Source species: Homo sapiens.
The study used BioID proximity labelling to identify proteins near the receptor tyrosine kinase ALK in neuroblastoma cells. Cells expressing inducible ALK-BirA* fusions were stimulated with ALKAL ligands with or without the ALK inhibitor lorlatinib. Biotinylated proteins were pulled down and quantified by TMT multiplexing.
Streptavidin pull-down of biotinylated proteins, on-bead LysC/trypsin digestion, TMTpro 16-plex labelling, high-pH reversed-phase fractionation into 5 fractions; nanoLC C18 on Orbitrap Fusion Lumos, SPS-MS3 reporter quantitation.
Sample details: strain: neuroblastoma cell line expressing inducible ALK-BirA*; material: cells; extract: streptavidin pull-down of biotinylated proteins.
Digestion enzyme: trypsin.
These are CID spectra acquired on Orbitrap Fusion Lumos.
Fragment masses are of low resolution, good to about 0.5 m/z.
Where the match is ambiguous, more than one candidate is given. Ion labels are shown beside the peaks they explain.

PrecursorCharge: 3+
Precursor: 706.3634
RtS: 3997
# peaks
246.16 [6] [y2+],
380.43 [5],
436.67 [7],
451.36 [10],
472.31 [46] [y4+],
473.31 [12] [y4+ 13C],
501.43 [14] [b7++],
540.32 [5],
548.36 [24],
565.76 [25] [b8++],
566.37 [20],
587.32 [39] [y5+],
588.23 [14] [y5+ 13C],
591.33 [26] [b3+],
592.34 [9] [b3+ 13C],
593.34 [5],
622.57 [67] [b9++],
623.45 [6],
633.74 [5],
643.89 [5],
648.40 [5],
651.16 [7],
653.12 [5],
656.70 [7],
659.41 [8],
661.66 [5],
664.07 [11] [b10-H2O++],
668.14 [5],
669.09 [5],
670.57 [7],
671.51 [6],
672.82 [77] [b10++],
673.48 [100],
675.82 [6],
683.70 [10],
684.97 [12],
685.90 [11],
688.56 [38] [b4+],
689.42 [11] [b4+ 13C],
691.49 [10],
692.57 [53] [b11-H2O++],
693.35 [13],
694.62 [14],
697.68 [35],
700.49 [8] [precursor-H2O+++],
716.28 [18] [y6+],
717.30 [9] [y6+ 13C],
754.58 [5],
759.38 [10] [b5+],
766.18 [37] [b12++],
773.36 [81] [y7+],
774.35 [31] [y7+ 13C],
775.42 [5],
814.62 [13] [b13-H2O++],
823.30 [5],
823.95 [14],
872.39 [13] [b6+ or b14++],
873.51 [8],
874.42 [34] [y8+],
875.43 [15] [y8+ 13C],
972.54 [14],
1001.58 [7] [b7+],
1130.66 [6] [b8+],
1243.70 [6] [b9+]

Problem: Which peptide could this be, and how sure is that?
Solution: (+304.21)-TGQPALEELTGEDPEAR 0.99

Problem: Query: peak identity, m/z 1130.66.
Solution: The annotation at m/z 1130.66 is b8+, which stands for the first 8 residues (TGQPALEE), charge 1+.

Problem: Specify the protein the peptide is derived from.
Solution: Neuron navigator 2 (NAV2, Q8IVL1), residues 729 to 745.

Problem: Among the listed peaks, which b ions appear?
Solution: b3, b4, b5, b7, b8, b9, b10 and b12.

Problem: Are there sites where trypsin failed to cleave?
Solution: None.